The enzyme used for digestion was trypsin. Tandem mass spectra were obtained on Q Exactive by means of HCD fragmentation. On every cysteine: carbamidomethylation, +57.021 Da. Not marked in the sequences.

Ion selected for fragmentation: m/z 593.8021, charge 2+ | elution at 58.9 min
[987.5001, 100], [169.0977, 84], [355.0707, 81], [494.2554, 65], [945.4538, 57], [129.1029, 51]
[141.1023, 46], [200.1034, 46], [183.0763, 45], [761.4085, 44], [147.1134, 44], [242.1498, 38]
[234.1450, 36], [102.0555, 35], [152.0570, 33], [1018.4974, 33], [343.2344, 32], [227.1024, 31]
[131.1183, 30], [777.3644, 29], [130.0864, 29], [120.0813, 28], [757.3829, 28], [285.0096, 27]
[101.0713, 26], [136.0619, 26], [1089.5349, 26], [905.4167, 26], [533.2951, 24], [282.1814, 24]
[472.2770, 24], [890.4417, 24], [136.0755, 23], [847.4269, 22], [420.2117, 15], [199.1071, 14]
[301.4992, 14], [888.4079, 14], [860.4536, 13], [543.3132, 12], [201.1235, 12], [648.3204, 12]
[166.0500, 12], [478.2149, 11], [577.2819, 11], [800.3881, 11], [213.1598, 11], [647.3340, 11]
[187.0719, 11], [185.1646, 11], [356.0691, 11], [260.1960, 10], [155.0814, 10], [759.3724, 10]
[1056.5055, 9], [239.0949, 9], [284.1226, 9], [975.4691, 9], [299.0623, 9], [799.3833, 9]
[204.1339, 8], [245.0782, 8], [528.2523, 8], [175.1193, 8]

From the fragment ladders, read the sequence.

The precursor m/z of 593.8021 at charge 2+ translates to a neutral mass of 1185.590 Da.

y series from the C-terminal end, starting value H2O + H+ (19.018):
y1 147.1134: +128.0956 = K
y2 234.1450: +87.0316 = S
y4 478.2149: +244.0699 = possibly D + E, or M(+15.99) + P (order not shown)
y5 577.2819: +99.0670 = V
y6 648.3204: +71.0385 = A
y7 777.3644: +129.0440 = E
y8 905.4167: +128.0523 = Q
y9 1018.4974: +113.0807 = L/I
y10 1089.5349: +71.0375 = A
Interval from the last y ion to the full peptide (MH+): 97.06 = P

From the N-terminus, the b series, with one proton (1.007) as its origin:
b2 169.0977: +168.0904 = possibly A + P (order not shown)
b3 282.1814: +113.0837 = L/I

Reading, N- to C-terminus: PALQEAV<244.0699>SK (unresolved stretches are given as masses). L is written for L/I.

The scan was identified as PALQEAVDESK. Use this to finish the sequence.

Gap 244.0699 -> DE (244.070)
Its calculated mass is 1185.588 Da, and the precursor gives 1185.590.

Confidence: 99%
Matched peaks:
ion	m/z
y1	147.1134
y2	234.1450
y4	478.2149
y5	577.2819
y6	648.3204
y7	777.3644
y8	905.4167
y9	1018.4974
y10	1089.5349
b2	169.0977
b3	282.1814
y1-H2O	129.1029
y1-NH3	130.0864
y8-NH3	888.4079
a2	141.1023
imm. Q	101.0713
imm. E	102.0555